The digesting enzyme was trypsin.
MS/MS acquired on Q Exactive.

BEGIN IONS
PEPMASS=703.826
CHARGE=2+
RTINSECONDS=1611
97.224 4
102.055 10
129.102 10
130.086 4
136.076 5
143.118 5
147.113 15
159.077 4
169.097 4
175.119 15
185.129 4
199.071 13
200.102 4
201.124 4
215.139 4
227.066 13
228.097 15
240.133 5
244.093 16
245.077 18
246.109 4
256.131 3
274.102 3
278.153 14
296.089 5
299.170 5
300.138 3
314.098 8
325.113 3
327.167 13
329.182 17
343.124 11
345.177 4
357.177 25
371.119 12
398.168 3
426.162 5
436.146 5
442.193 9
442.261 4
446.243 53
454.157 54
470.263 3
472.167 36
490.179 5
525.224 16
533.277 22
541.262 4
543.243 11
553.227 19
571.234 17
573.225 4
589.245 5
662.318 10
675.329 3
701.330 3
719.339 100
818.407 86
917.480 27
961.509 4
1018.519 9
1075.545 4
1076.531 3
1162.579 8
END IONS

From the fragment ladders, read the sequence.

The precursor sits at m/z 703.826 with charge 2+, so the neutral mass is 1405.637 Da.

y series read C-terminus first; origin at water plus a proton (19.018):
y1 147.113: +128.095 = K
y2 278.153: +131.040 = M
y4 446.243: +168.090 = a gap that fits A + P (order open)
y5 533.277: +87.034 = S
y6 662.318: +129.041 = E
y7 719.339: +57.021 = G
y8 818.407: +99.068 = V
y9 917.480: +99.073 = V
y10 1018.519: +101.039 = T
y11 1075.545: +57.026 = G
y12 1162.579: +87.034 = S
Delta (MH+ - last y): 244.07 = a gap that fits D + E (order open)

The b series is read from the N-terminus and starts from a proton (1.007):
b2 245.077: +244.070 = a gap that fits D + E, or M(+15.99) + P (order open)
b? 490.179: +245.102 = a gap that fits M + N (order open)
b? 589.245: +99.066 = V

Combined: (244.070 Da)SGTVVGES(168.090 Da)MK. These steps give only the mass of each gap.

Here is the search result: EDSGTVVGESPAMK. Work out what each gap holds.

244.070: ED, 244.070 by calculation
168.090: PA, 168.090 by calculation
Its calculated mass is 1405.640 Da, and the precursor gives 1405.637.

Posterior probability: 99%
Peak identities: a1+ 102.055; y1-H2O+ 129.102; y1-NH3+ 130.086; y1+ 147.113; int GT 159.077; int PA 169.097; int TV 201.124; b2-H2O+ 227.066; int SGT-H2O 228.097; b2+ 245.077; int SGT 246.109; int SPA 256.131; int GES 274.102; y2+ 278.153; int PAM 300.138; b3-H2O+ 314.098; int SGTV 345.177; b4-H2O+ 371.119; y4+ 446.243; b5-H2O+ 472.167; b5+ 490.179; y5+ 533.277; b6-H2O+ 571.234; b6+ 589.245; y6+ 662.318; y7-H2O+ 701.330; y7+ 719.339; y8+ 818.407; y9+ 917.480; y10+ 1018.519; y11+ 1075.545; y12+ 1162.579